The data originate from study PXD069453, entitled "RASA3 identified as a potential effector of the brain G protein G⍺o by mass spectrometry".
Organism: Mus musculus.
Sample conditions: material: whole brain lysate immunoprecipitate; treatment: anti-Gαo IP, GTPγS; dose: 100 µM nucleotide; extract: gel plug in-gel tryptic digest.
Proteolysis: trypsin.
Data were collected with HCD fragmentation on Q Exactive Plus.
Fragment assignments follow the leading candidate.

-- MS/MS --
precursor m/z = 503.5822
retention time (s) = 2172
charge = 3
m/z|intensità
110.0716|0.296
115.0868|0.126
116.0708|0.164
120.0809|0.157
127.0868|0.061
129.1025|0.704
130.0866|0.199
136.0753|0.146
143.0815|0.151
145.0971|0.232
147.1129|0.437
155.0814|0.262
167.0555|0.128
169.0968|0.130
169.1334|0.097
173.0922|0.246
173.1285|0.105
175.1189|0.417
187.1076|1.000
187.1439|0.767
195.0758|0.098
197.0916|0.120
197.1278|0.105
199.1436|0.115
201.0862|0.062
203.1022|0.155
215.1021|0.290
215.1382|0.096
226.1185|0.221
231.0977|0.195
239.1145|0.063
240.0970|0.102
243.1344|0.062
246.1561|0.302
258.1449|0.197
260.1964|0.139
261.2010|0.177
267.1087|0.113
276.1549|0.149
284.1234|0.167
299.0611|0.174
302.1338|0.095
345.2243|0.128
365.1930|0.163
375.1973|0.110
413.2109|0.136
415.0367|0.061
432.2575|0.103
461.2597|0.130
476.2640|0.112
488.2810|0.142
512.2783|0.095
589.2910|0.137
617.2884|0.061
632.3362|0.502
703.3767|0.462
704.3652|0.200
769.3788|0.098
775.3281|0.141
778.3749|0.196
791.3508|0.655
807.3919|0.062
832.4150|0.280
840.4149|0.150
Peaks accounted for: [(110.0716, "imm H"), (116.0708, "a1"), (129.1025, "y1-H2O"), (130.0866, "y1-NH3"), (147.1129, "y1"), (187.1076, "a2"), (197.0916, "b2-H2O"), (215.1021, "b2"), (258.1449, "y2-H2O"), (276.1549, "y2"), (413.2109, "b4"), (512.2783, "y4"), (617.2884, "b11++"), (769.3788, "y6"), (840.4149, "y7")]
First choice: [Acetyl]-TATPQQAQEVHEK 85%
Formula: C63H101N19O24
Error: -1.3 ppm
Bond coverage: 7 of 12
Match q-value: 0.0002
Species: Mus musculus